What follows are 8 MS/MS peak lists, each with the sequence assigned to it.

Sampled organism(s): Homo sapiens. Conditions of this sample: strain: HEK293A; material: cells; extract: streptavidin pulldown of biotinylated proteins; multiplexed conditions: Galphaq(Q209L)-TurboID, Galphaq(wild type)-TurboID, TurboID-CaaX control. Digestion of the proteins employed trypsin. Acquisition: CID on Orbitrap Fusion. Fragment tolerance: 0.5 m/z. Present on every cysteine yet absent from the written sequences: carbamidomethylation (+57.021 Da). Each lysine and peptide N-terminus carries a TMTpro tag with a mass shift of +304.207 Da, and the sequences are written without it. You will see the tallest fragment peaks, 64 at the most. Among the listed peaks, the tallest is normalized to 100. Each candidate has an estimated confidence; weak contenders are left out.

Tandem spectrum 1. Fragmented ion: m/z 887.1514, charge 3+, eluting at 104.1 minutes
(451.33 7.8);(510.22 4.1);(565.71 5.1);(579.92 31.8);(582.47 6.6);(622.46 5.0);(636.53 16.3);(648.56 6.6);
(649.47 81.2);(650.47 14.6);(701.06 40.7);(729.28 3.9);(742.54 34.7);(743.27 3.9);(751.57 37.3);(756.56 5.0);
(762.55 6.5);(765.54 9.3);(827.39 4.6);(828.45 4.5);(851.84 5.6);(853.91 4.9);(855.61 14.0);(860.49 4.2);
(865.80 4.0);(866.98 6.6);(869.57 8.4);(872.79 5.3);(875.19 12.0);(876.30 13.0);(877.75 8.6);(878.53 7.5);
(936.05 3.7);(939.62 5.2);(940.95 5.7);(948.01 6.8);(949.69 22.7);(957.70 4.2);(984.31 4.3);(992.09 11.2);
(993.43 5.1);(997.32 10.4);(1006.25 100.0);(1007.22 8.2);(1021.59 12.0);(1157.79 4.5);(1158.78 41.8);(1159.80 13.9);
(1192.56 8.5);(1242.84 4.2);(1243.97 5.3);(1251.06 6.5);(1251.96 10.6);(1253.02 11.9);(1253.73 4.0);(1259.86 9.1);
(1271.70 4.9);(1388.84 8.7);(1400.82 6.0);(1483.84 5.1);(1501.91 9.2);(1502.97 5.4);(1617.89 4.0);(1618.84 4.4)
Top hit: MTLDQQHIETPGQNIPTK
Probability correct: 99%
Modified residues: only the fixed ones
Ions assigned:
(451.33 7.8) [y1];(510.22 4.1) [?];(565.71 5.1) [?];(579.92 31.8) [b7 2+ or y8 2+];(582.47 6.6) [?];(622.46 5.0) [a3];(636.53 16.3) [b8 2+];(648.56 6.6) [?];
(649.47 81.2) [y3];(650.47 14.6) [?];(701.06 40.7) [b9 2+];(729.28 3.9) [?];(742.54 34.7) [?];(743.27 3.9) [?];(751.57 37.3) [b10 2+ or y11 2+];(756.56 5.0) [?];
(762.55 6.5) [y4];(765.54 9.3) [b4];(827.39 4.6) [?];(828.45 4.5) [?];(851.84 5.6) [?];(853.91 4.9) [?];(855.61 14.0) [?];(860.49 4.2) [?];
(865.80 4.0) [?];(866.98 6.6) [?];(869.57 8.4) [?];(872.79 5.3) [?];(875.19 12.0) [y13-H2O 2+];(876.30 13.0) [?];(877.75 8.6) [?];(878.53 7.5) [?];
(936.05 3.7) [?];(939.62 5.2) [?];(940.95 5.7) [?];(948.01 6.8) [y14 2+];(949.69 22.7) [b14 2+];(957.70 4.2) [?];(984.31 4.3) [?];(992.09 11.2) [?];
(993.43 5.1) [?];(997.32 10.4) [b15-H2O 2+ or y15-NH3 2+];(1006.25 100.0) [b15 2+];(1007.22 8.2) [?];(1021.59 12.0) [b6];(1157.79 4.5) [?];(1158.78 41.8) [y8];(1159.80 13.9) [y8 13C];
(1192.56 8.5) [?];(1242.84 4.2) [?];(1243.97 5.3) [?];(1251.06 6.5) [?];(1251.96 10.6) [?];(1253.02 11.9) [?];(1253.73 4.0) [b8-H2O];(1259.86 9.1) [y9];
(1271.70 4.9) [b8];(1388.84 8.7) [y10];(1400.82 6.0) [b9];(1483.84 5.1) [?];(1501.91 9.2) [y11 or b10];(1502.97 5.4) [?];(1617.89 4.0) [?];(1618.84 4.4) [?]

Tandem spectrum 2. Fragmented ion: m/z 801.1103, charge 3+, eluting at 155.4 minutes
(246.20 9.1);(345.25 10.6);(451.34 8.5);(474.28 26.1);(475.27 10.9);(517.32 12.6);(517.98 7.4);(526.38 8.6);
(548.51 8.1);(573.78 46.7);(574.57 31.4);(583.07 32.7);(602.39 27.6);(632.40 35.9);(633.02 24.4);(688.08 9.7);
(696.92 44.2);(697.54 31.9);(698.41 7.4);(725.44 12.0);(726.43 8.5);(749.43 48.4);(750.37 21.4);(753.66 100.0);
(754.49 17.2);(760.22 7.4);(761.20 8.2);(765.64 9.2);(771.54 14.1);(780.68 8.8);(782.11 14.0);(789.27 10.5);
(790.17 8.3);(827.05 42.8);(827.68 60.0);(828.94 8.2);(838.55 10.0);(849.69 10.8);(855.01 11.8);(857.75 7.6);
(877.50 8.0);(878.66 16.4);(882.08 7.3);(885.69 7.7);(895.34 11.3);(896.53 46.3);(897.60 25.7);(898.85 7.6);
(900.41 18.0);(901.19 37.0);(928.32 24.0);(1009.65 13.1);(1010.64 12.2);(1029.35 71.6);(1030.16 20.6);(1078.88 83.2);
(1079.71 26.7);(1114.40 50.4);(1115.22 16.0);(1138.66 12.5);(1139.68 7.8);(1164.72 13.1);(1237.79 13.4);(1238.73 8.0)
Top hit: FVSSPQTIVELFFQEVAR
Probability correct: 99%
Modified residues: only the fixed ones
Ions assigned:
(246.20 9.1) [y2];(345.25 10.6) [y3];(451.34 8.5) [?];(474.28 26.1) [y4];(475.27 10.9) [y4 13C];(517.32 12.6) [?];(517.98 7.4) [?];(526.38 8.6) [?];
(548.51 8.1) [?];(573.78 46.7) [?];(574.57 31.4) [?];(583.07 32.7) [b8 2+];(602.39 27.6) [y5];(632.40 35.9) [b9 2+];(633.02 24.4) [?];(688.08 9.7) [b10-H2O 2+];
(696.92 44.2) [b10 2+];(697.54 31.9) [?];(698.41 7.4) [?];(725.44 12.0) [b4];(726.43 8.5) [?];(749.43 48.4) [y6];(750.37 21.4) [y6 13C];(753.66 100.0) [b11 2+];
(754.49 17.2) [?];(760.22 7.4) [?];(761.20 8.2) [?];(765.64 9.2) [?];(771.54 14.1) [?];(780.68 8.8) [?];(782.11 14.0) [?];(789.27 10.5) [?];
(790.17 8.3) [?];(827.05 42.8) [b12 2+];(827.68 60.0) [?];(828.94 8.2) [?];(838.55 10.0) [?];(849.69 10.8) [?];(855.01 11.8) [?];(857.75 7.6) [?];
(877.50 8.0) [?];(878.66 16.4) [?];(882.08 7.3) [?];(885.69 7.7) [?];(895.34 11.3) [?];(896.53 46.3) [y7];(897.60 25.7) [y7 13C];(898.85 7.6) [?];
(900.41 18.0) [b13 2+];(901.19 37.0) [?];(928.32 24.0) [?];(1009.65 13.1) [y8];(1010.64 12.2) [?];(1029.35 71.6) [b15 2+];(1030.16 20.6) [?];(1078.88 83.2) [b16 2+];
(1079.71 26.7) [?];(1114.40 50.4) [b17 2+];(1115.22 16.0) [?];(1138.66 12.5) [y9];(1139.68 7.8) [y9 13C];(1164.72 13.1) [b8];(1237.79 13.4) [y10];(1238.73 8.0) [y10 13C]

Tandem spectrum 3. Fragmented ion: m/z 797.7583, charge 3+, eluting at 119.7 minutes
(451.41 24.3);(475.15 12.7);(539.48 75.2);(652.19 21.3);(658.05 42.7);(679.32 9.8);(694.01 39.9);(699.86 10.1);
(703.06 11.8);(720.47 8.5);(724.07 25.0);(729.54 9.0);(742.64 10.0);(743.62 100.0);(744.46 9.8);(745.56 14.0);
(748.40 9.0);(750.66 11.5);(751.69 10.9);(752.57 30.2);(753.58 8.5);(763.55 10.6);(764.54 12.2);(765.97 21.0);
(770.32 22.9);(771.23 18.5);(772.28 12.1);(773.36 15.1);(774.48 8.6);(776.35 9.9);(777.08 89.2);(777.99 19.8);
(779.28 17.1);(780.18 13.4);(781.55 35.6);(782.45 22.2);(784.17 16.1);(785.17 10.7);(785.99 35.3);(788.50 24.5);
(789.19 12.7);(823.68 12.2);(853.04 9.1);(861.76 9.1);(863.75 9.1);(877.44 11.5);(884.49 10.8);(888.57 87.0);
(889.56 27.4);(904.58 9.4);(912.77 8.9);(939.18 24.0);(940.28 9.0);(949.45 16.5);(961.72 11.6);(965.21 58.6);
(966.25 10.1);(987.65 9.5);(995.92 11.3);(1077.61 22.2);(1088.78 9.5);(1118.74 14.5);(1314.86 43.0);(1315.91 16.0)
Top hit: HSYAGEQPETVPYLLLNR
Probability correct: 99%
Modified residues: only the fixed ones
Ions assigned:
(451.41 24.3) [?];(475.15 12.7) [?];(539.48 75.2) [b7 2+];(652.19 21.3) [?];(658.05 42.7) [y11 2+];(679.32 9.8) [?];(694.01 39.9) [b10-H2O 2+];(699.86 10.1) [?];
(703.06 11.8) [b10 2+];(720.47 8.5) [?];(724.07 25.0) [?];(729.54 9.0) [?];(742.64 10.0) [?];(743.62 100.0) [b11-H2O 2+];(744.46 9.8) [?];(745.56 14.0) [?];
(748.40 9.0) [?];(750.66 11.5) [?];(751.69 10.9) [?];(752.57 30.2) [b11 2+];(753.58 8.5) [?];(763.55 10.6) [b4];(764.54 12.2) [?];(765.97 21.0) [?];
(770.32 22.9) [?];(771.23 18.5) [?];(772.28 12.1) [?];(773.36 15.1) [?];(774.48 8.6) [?];(776.35 9.9) [?];(777.08 89.2) [?];(777.99 19.8) [?];
(779.28 17.1) [?];(780.18 13.4) [?];(781.55 35.6) [?];(782.45 22.2) [?];(784.17 16.1) [?];(785.17 10.7) [?];(785.99 35.3) [?];(788.50 24.5) [?];
(789.19 12.7) [?];(823.68 12.2) [?];(853.04 9.1) [?];(861.76 9.1) [?];(863.75 9.1) [?];(877.44 11.5) [?];(884.49 10.8) [?];(888.57 87.0) [y7];
(889.56 27.4) [y7 13C];(904.58 9.4) [?];(912.77 8.9) [?];(939.18 24.0) [b14 2+];(940.28 9.0) [?];(949.45 16.5) [b6];(961.72 11.6) [?];(965.21 58.6) [?];
(966.25 10.1) [?];(987.65 9.5) [y8];(995.92 11.3) [b15 2+];(1077.61 22.2) [b7];(1088.78 9.5) [y9];(1118.74 14.5) [?];(1314.86 43.0) [y11];(1315.91 16.0) [y11 13C]

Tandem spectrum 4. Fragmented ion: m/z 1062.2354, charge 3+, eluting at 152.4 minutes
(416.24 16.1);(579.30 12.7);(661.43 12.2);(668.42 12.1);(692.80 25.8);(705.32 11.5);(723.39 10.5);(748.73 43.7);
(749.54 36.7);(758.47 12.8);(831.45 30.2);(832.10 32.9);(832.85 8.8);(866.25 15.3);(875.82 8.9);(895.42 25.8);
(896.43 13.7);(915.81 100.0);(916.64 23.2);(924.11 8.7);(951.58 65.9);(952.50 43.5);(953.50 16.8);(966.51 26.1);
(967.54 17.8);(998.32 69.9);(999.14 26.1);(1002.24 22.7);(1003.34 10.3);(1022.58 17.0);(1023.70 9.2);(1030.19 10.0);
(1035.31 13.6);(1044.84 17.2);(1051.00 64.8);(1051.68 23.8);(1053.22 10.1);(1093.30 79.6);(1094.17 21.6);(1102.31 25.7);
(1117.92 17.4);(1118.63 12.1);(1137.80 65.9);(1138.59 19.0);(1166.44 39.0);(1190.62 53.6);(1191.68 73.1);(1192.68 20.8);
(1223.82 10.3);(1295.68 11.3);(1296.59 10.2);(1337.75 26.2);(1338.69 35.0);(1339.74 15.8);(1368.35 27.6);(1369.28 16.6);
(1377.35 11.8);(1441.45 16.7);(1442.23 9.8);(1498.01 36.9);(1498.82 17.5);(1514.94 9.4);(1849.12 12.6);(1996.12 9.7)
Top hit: DGALSPVELQSLFSVFPAAPWGPELPR
Probability correct: 90%
Modified residues: only the fixed ones
Ions assigned:
(416.24 16.1) [?];(579.30 12.7) [?];(661.43 12.2) [b4];(668.42 12.1) [y6];(692.80 25.8) [?];(705.32 11.5) [?];(723.39 10.5) [?];(748.73 43.7) [?];
(749.54 36.7) [?];(758.47 12.8) [?];(831.45 30.2) [b13 2+];(832.10 32.9) [?];(832.85 8.8) [?];(866.25 15.3) [b14-H2O 2+];(875.82 8.9) [?];(895.42 25.8) [?];
(896.43 13.7) [?];(915.81 100.0) [b15-H2O 2+];(916.64 23.2) [?];(924.11 8.7) [?];(951.58 65.9) [y8];(952.50 43.5) [y8 13C];(953.50 16.8) [?];(966.51 26.1) [?];
(967.54 17.8) [?];(998.32 69.9) [b16 2+];(999.14 26.1) [?];(1002.24 22.7) [?];(1003.34 10.3) [?];(1022.58 17.0) [y9];(1023.70 9.2) [y9 13C];(1030.19 10.0) [?];
(1035.31 13.6) [?];(1044.84 17.2) [?];(1051.00 64.8) [?];(1051.68 23.8) [?];(1053.22 10.1) [?];(1093.30 79.6) [y10];(1094.17 21.6) [y10 13C];(1102.31 25.7) [?];
(1117.92 17.4) [b19 2+];(1118.63 12.1) [?];(1137.80 65.9) [?];(1138.59 19.0) [?];(1166.44 39.0) [b20 2+];(1190.62 53.6) [y11];(1191.68 73.1) [?];(1192.68 20.8) [?];
(1223.82 10.3) [?];(1295.68 11.3) [?];(1296.59 10.2) [?];(1337.75 26.2) [y12];(1338.69 35.0) [?];(1339.74 15.8) [?];(1368.35 27.6) [?];(1369.28 16.6) [?];
(1377.35 11.8) [?];(1441.45 16.7) [?];(1442.23 9.8) [?];(1498.01 36.9) [?];(1498.82 17.5) [?];(1514.94 9.4) [b12];(1849.12 12.6) [?];(1996.12 9.7) [?]

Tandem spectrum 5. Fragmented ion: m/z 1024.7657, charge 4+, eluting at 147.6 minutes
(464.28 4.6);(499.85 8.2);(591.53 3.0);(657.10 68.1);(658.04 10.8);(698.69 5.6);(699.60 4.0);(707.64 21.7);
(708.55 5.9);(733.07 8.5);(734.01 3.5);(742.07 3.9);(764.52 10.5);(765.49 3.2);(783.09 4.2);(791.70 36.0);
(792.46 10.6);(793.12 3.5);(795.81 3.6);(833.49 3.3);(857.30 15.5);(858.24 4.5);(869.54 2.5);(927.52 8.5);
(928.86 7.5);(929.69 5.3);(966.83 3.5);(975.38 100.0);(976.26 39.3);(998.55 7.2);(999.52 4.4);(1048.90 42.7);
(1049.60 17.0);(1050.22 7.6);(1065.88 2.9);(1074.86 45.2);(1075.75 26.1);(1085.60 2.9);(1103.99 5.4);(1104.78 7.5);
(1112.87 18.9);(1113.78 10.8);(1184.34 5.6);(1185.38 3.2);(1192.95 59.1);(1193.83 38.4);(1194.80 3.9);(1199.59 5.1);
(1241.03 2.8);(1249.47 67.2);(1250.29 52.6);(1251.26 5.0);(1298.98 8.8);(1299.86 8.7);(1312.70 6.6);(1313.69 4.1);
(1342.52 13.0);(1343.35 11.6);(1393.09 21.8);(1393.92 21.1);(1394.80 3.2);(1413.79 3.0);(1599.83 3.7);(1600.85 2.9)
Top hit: EMAQYASNITSVLCQFPSQQIANILDSHAATLNR
Probability correct: 90%
Modified residues: only the fixed ones
Ions assigned:
(464.28 4.6) [?];(499.85 8.2) [b6 2+];(591.53 3.0) [?];(657.10 68.1) [b9 2+];(658.04 10.8) [?];(698.69 5.6) [?];(699.60 4.0) [?];(707.64 21.7) [b10 2+];
(708.55 5.9) [?];(733.07 8.5) [?];(734.01 3.5) [?];(742.07 3.9) [?];(764.52 10.5) [b4];(765.49 3.2) [?];(783.09 4.2) [?];(791.70 36.0) [?];
(792.46 10.6) [?];(793.12 3.5) [?];(795.81 3.6) [?];(833.49 3.3) [?];(857.30 15.5) [?];(858.24 4.5) [?];(869.54 2.5) [y8];(927.52 8.5) [b5];
(928.86 7.5) [?];(929.69 5.3) [?];(966.83 3.5) [?];(975.38 100.0) [y18 2+];(976.26 39.3) [?];(998.55 7.2) [b6];(999.52 4.4) [b6 13C];(1048.90 42.7) [y19 2+];
(1049.60 17.0) [?];(1050.22 7.6) [?];(1065.88 2.9) [?];(1074.86 45.2) [b16 2+];(1075.75 26.1) [?];(1085.60 2.9) [b7];(1103.99 5.4) [?];(1104.78 7.5) [?];
(1112.87 18.9) [y20 2+];(1113.78 10.8) [?];(1184.34 5.6) [?];(1185.38 3.2) [?];(1192.95 59.1) [y21 2+];(1193.83 38.4) [?];(1194.80 3.9) [?];(1199.59 5.1) [b8];
(1241.03 2.8) [?];(1249.47 67.2) [y22 2+];(1250.29 52.6) [?];(1251.26 5.0) [?];(1298.98 8.8) [y23 2+];(1299.86 8.7) [?];(1312.70 6.6) [b9];(1313.69 4.1) [b9 13C];
(1342.52 13.0) [y24 2+ or b21-H2O 2+];(1343.35 11.6) [?];(1393.09 21.8) [y25 2+];(1393.92 21.1) [?];(1394.80 3.2) [?];(1413.79 3.0) [b10];(1599.83 3.7) [b12];(1600.85 2.9) [b12 13C]

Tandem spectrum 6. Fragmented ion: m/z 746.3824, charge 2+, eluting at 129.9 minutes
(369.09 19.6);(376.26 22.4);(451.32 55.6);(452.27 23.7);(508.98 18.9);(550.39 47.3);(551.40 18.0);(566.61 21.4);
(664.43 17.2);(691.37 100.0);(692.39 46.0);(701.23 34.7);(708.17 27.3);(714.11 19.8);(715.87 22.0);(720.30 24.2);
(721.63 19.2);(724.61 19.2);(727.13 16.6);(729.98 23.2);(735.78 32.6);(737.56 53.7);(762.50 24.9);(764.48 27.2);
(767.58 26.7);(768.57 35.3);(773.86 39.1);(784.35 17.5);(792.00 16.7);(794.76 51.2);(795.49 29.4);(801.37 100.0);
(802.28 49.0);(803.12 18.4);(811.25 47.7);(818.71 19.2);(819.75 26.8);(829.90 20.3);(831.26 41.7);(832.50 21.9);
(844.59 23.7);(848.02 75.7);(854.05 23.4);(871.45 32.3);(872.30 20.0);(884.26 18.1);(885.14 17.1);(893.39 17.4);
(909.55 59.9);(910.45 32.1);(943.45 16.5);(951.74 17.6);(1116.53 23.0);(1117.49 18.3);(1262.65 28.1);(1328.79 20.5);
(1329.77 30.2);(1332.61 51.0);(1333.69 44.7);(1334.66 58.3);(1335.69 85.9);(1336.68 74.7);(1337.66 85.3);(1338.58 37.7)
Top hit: ALSDAFFTCR
Probability correct: 90%
Modified residues: only the fixed ones
Ions assigned:
(369.09 19.6) [?];(376.26 22.4) [b1];(451.32 55.6) [?];(452.27 23.7) [?];(508.98 18.9) [?];(550.39 47.3) [?];(551.40 18.0) [?];(566.61 21.4) [?];
(664.43 17.2) [?];(691.37 100.0) [b4];(692.39 46.0) [b4 13C];(701.23 34.7) [?];(708.17 27.3) [?];(714.11 19.8) [?];(715.87 22.0) [?];(720.30 24.2) [?];
(721.63 19.2) [?];(724.61 19.2) [?];(727.13 16.6) [?];(729.98 23.2) [?];(735.78 32.6) [?];(737.56 53.7) [p-H2O 2+];(762.50 24.9) [b5];(764.48 27.2) [?];
(767.58 26.7) [?];(768.57 35.3) [?];(773.86 39.1) [?];(784.35 17.5) [y6-NH3];(792.00 16.7) [?];(794.76 51.2) [?];(795.49 29.4) [?];(801.37 100.0) [y6];
(802.28 49.0) [y6 13C];(803.12 18.4) [?];(811.25 47.7) [?];(818.71 19.2) [?];(819.75 26.8) [?];(829.90 20.3) [?];(831.26 41.7) [?];(832.50 21.9) [?];
(844.59 23.7) [?];(848.02 75.7) [?];(854.05 23.4) [?];(871.45 32.3) [?];(872.30 20.0) [?];(884.26 18.1) [?];(885.14 17.1) [?];(893.39 17.4) [?];
(909.55 59.9) [b6];(910.45 32.1) [b6 13C];(943.45 16.5) [?];(951.74 17.6) [?];(1116.53 23.0) [y9];(1117.49 18.3) [y9 13C];(1262.65 28.1) [?];(1328.79 20.5) [?];
(1329.77 30.2) [?];(1332.61 51.0) [?];(1333.69 44.7) [?];(1334.66 58.3) [?];(1335.69 85.9) [?];(1336.68 74.7) [?];(1337.66 85.3) [?];(1338.58 37.7) [?]

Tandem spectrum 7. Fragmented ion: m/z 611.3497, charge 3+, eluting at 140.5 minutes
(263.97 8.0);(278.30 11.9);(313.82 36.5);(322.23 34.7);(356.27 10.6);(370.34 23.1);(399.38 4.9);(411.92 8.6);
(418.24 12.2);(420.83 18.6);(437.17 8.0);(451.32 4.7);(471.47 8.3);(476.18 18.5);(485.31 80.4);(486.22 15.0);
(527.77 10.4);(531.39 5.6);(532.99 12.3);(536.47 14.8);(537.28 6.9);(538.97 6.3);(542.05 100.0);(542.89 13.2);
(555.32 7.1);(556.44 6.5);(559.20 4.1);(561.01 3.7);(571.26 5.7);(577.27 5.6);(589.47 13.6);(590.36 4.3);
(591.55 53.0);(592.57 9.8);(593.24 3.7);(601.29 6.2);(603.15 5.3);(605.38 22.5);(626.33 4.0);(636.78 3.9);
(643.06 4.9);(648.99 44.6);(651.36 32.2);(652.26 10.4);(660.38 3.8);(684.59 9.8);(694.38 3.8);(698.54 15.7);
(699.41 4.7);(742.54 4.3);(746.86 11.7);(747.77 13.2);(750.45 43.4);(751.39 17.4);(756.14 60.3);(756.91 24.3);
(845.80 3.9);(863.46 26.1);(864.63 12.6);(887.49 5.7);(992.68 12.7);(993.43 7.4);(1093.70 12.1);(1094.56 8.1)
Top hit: LHALTELVDVDFR
Probability correct: 99%
Modified residues: only the fixed ones
Ions assigned:
(263.97 8.0) [?];(278.30 11.9) [b2 2+];(313.82 36.5) [b3 2+];(322.23 34.7) [y2];(356.27 10.6) [?];(370.34 23.1) [b4 2+];(399.38 4.9) [?];(411.92 8.6) [?];
(418.24 12.2) [b1];(420.83 18.6) [b5 2+];(437.17 8.0) [y3];(451.32 4.7) [?];(471.47 8.3) [?];(476.18 18.5) [?];(485.31 80.4) [b6 2+];(486.22 15.0) [?];
(527.77 10.4) [?];(531.39 5.6) [?];(532.99 12.3) [b7-H2O 2+];(536.47 14.8) [y4];(537.28 6.9) [y4 13C];(538.97 6.3) [?];(542.05 100.0) [b7 2+];(542.89 13.2) [?];
(555.32 7.1) [b2];(556.44 6.5) [?];(559.20 4.1) [?];(561.01 3.7) [?];(571.26 5.7) [?];(577.27 5.6) [?];(589.47 13.6) [?];(590.36 4.3) [?];
(591.55 53.0) [b8 2+];(592.57 9.8) [?];(593.24 3.7) [?];(601.29 6.2) [?];(603.15 5.3) [?];(605.38 22.5) [p-H2O 3+];(626.33 4.0) [b3];(636.78 3.9) [?];
(643.06 4.9) [?];(648.99 44.6) [b9 2+];(651.36 32.2) [y5];(652.26 10.4) [y5 13C];(660.38 3.8) [?];(684.59 9.8) [?];(694.38 3.8) [?];(698.54 15.7) [b10 2+];
(699.41 4.7) [?];(742.54 4.3) [?];(746.86 11.7) [?];(747.77 13.2) [?];(750.45 43.4) [y6];(751.39 17.4) [y6 13C];(756.14 60.3) [b11 2+];(756.91 24.3) [?];
(845.80 3.9) [?];(863.46 26.1) [y7];(864.63 12.6) [y7 13C];(887.49 5.7) [?];(992.68 12.7) [y8];(993.43 7.4) [?];(1093.70 12.1) [y9];(1094.56 8.1) [y9 13C]

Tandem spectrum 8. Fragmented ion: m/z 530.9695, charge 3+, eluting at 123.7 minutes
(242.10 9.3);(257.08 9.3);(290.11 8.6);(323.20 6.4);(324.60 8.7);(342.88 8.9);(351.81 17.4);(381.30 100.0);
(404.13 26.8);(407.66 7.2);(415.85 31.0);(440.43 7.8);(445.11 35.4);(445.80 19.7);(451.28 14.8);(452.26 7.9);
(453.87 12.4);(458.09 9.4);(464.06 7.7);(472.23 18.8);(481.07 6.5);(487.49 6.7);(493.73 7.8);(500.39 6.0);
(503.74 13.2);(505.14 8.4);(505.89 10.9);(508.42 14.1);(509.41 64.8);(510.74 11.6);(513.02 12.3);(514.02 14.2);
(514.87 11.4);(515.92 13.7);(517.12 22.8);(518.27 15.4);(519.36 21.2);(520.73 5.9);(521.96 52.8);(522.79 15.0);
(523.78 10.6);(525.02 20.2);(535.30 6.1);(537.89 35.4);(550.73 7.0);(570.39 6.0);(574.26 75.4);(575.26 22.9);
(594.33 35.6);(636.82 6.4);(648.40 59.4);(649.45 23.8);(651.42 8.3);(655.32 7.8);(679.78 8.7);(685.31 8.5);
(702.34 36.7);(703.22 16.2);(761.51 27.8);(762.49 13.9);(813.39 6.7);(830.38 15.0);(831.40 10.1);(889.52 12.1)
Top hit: VMLLQQGLNDR
Probability correct: 99%
Modified residues: only the fixed ones
Ions assigned:
(242.10 9.3) [?];(257.08 9.3) [?];(290.11 8.6) [y2];(323.20 6.4) [?];(324.60 8.7) [?];(342.88 8.9) [?];(351.81 17.4) [y6 2+];(381.30 100.0) [b4 2+];
(404.13 26.8) [y3];(407.66 7.2) [?];(415.85 31.0) [y7 2+];(440.43 7.8) [?];(445.11 35.4) [b5 2+];(445.80 19.7) [?];(451.28 14.8) [?];(452.26 7.9) [?];
(453.87 12.4) [?];(458.09 9.4) [?];(464.06 7.7) [?];(472.23 18.8) [y8 2+];(481.07 6.5) [?];(487.49 6.7) [?];(493.73 7.8) [?];(500.39 6.0) [?];
(503.74 13.2) [?];(505.14 8.4) [?];(505.89 10.9) [?];(508.42 14.1) [?];(509.41 64.8) [b6 2+];(510.74 11.6) [?];(513.02 12.3) [?];(514.02 14.2) [?];
(514.87 11.4) [?];(515.92 13.7) [?];(517.12 22.8) [y4];(518.27 15.4) [?];(519.36 21.2) [?];(520.73 5.9) [?];(521.96 52.8) [?];(522.79 15.0) [?];
(523.78 10.6) [?];(525.02 20.2) [p-H2O 3+];(535.30 6.1) [b2];(537.89 35.4) [b7 2+];(550.73 7.0) [?];(570.39 6.0) [?];(574.26 75.4) [y5];(575.26 22.9) [y5 13C];
(594.33 35.6) [y10 2+ or b8 2+];(636.82 6.4) [?];(648.40 59.4) [b3];(649.45 23.8) [b3 13C];(651.42 8.3) [b9 2+];(655.32 7.8) [?];(679.78 8.7) [?];(685.31 8.5) [y6-NH3];
(702.34 36.7) [y6];(703.22 16.2) [y6 13C];(761.51 27.8) [b4];(762.49 13.9) [b4 13C];(813.39 6.7) [y7-NH3];(830.38 15.0) [y7];(831.40 10.1) [y7 13C];(889.52 12.1) [b5]